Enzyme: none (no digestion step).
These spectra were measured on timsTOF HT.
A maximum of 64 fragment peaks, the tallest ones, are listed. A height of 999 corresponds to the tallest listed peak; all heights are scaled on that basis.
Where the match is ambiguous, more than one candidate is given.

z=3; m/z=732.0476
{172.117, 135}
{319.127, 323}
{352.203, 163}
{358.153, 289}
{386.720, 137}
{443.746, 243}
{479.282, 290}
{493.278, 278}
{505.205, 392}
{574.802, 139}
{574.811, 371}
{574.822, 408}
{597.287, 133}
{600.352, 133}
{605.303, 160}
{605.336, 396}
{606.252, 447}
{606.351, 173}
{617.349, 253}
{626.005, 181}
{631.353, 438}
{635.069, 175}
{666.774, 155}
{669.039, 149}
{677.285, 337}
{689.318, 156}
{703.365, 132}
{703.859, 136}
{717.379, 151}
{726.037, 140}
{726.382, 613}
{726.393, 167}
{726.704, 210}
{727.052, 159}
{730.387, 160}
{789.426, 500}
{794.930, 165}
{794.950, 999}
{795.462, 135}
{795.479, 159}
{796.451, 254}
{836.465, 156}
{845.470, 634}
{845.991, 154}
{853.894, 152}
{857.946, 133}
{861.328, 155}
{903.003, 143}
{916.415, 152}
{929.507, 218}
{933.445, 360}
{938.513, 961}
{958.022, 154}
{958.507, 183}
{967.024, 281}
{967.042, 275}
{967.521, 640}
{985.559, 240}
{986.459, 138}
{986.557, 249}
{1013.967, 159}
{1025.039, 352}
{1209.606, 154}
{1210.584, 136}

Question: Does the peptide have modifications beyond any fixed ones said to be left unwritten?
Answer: Nope.

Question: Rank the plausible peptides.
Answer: TSRFLPSPVYLKQATWGNE
Match confidence: 0.99

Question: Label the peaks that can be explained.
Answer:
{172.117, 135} [none]
{319.127, 323} [y3]
{352.203, 163} [none]
{358.153, 289} [int. WGN]
{386.720, 137} [none]
{443.746, 243} [b8^2+]
{479.282, 290} [none]
{493.278, 278} [b9^2+]
{505.205, 392} [y4]
{574.802, 139} [none]
{574.811, 371} [b10^2+]
{574.822, 408} [none]
{597.287, 133} [none]
{600.352, 133} [none]
{605.303, 160} [y10^2+]
{605.336, 396} [b5]
{606.252, 447} [y5]
{606.351, 173} [none]
{617.349, 253} [none]
{626.005, 181} [none]
{631.353, 438} [b11^2+]
{635.069, 175} [none]
{666.774, 155} [none]
{669.039, 149} [none]
{677.285, 337} [y6]
{689.318, 156} [none]
{703.365, 132} [y12^2+]
{703.859, 136} [none]
{717.379, 151} [none]
{726.037, 140} [precursor-18^3+]
{726.382, 613} [precursor-17^3+]
{726.393, 167} [none]
{726.704, 210} [none]
{727.052, 159} [none]
{730.387, 160} [none]
{789.426, 500} [b7]
{794.930, 165} [none]
{794.950, 999} [b14^2+]
{795.462, 135} [none]
{795.479, 159} [none]
{796.451, 254} [none]
{836.465, 156} [b15-18^2+]
{845.470, 634} [b15^2+]
{845.991, 154} [none]
{853.894, 152} [none]
{857.946, 133} [none]
{861.328, 155} [none]
{903.003, 143} [none]
{916.415, 152} [y8-17]
{929.507, 218} [b16-18^2+]
{933.445, 360} [y8]
{938.513, 961} [b16^2+]
{958.022, 154} [b17-18^2+]
{958.507, 183} [b17-17^2+]
{967.024, 281} [b17^2+]
{967.042, 275} [none]
{967.521, 640} [b17^2+ 13C]
{985.559, 240} [b9]
{986.459, 138} [none]
{986.557, 249} [b9 13C]
{1013.967, 159} [none]
{1025.039, 352} [none]
{1209.606, 154} [y10]
{1210.584, 136} [none]

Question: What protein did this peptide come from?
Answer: Glutathione S-transferase Mu 6 (Gstm6, O35660), residues 200 to 218.